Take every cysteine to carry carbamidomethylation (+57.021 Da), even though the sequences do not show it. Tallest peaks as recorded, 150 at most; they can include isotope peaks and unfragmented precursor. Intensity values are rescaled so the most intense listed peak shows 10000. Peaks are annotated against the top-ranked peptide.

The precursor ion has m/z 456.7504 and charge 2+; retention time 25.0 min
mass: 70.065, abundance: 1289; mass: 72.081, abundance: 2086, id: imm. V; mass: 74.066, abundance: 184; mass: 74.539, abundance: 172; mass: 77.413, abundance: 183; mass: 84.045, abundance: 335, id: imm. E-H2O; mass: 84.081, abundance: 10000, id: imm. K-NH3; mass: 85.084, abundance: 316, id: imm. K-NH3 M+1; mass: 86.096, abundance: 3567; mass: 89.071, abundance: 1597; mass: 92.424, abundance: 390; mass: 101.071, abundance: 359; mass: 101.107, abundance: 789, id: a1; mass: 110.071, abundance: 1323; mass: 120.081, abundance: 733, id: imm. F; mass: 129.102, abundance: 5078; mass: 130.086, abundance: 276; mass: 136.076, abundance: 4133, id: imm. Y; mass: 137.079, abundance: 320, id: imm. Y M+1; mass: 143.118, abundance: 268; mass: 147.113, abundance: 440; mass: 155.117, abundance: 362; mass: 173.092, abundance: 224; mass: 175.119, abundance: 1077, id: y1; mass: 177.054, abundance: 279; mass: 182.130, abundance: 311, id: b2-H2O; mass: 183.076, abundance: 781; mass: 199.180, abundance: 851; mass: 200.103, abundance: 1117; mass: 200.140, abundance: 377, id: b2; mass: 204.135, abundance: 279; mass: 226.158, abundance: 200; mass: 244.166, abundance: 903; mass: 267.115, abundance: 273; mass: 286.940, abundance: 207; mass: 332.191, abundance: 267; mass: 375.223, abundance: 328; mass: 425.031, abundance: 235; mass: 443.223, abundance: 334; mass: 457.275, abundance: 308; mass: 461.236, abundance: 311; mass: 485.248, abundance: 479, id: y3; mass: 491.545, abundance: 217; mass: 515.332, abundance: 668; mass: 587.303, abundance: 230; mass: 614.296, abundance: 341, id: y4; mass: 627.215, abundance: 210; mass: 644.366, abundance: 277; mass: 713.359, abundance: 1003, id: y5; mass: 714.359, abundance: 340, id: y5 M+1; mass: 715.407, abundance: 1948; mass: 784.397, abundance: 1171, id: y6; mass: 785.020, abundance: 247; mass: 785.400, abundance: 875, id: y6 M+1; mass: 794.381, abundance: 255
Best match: KAVEYFR, 98%
Modifications: none; Elemental formula: C43H65N11O11; Precursor mass error: -0.3 ppm; Backbone bonds with an ion: 5 of 6; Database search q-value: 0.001; Precursor neutral mass: 911.486 Da; Order not shown by the fragments: Y5-F6

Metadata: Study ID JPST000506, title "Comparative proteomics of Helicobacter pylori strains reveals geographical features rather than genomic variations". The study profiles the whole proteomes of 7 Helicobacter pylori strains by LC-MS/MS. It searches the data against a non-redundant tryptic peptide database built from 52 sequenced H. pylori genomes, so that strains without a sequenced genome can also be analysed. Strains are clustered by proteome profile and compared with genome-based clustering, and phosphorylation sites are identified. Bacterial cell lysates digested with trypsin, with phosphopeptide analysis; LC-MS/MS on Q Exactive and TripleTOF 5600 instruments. Sample details: organism: Helicobacter pylori. Protein cleavage by trypsin.